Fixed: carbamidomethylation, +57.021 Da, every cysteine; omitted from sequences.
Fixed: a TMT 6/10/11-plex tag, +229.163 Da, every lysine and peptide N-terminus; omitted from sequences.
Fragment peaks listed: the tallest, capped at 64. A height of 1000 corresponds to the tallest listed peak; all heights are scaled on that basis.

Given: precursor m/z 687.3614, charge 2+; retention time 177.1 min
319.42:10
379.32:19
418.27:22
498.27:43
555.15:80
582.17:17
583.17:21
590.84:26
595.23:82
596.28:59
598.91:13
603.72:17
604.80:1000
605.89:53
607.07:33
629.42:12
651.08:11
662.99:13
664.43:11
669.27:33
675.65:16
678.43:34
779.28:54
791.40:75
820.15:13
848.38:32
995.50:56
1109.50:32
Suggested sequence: FSMPVGFNVF, probability 0.99
PTMs: only the fixed ones | Chemical formula: C64[13C]4H97N12[15N]O15S | Matched intensity: 20% | Cleavage: one end was not made by the enzyme | Stretches of unproven order: F1-M3, P4-V5, V9-F10
Ions assigned:
583.17  y5
595.23  b3
678.43  precursor-18^2+
779.28  y7
791.40  b5
848.38  b6
995.50  b7
1109.50  b8

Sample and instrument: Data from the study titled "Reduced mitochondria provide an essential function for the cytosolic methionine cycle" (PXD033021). Sample origin: Paratrimastix pyriformis. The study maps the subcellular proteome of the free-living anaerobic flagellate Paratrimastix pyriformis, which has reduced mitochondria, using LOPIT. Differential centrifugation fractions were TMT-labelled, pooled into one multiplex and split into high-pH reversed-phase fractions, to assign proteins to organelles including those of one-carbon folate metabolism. Sample conditions: material: cells; tmt channels: differential centrifugation subcellular fractions (LOPIT). Proteolysis was carried out with trypsin. The mass spectrometer used was Orbitrap Fusion, with CID as the fragmentation method. Expect fragment mass errors of up to 0.5 m/z.